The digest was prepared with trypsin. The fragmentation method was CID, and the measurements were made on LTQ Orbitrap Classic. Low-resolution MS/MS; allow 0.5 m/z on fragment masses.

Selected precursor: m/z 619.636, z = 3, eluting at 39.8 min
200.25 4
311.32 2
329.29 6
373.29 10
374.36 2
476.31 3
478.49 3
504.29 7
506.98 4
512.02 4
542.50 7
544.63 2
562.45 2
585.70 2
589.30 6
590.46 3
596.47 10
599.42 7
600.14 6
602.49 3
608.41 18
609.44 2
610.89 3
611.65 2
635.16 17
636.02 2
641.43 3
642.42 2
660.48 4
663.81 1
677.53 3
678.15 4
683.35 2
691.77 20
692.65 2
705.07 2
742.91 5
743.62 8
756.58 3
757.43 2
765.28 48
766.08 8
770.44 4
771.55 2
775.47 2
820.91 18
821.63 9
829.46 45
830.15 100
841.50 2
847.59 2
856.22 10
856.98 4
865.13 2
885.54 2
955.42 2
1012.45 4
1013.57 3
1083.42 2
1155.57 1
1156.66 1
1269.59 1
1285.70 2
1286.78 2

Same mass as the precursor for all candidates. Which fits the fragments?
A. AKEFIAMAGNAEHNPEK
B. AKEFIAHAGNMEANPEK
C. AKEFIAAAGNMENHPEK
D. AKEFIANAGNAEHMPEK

D, i.e. AKEFIANAGNAEHMPEK.

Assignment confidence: 99%
Fragment annotation: {"200.25": "b2", "329.29": "b3", "373.29": "y3", "374.36": "y3 iso1", "476.31": "b4", "478.49": "y8^2", "504.29": "y4", "506.98": "y9^2", "542.50": "y10^2", "589.30": "b5", "599.42": "y11^2", "635.16": "y12^2", "641.43": "y5", "660.48": "b6", "677.53": "b13^2", "691.77": "y13^2", "742.91": "b14^2", "765.28": "y14^2", "770.44": "y6", "771.55": "y6 iso1", "829.46": "y15^2", "841.50": "y7", "856.22": "b16^2", "1012.45": "y9", "1013.57": "y9 iso1", "1083.42": "y10"}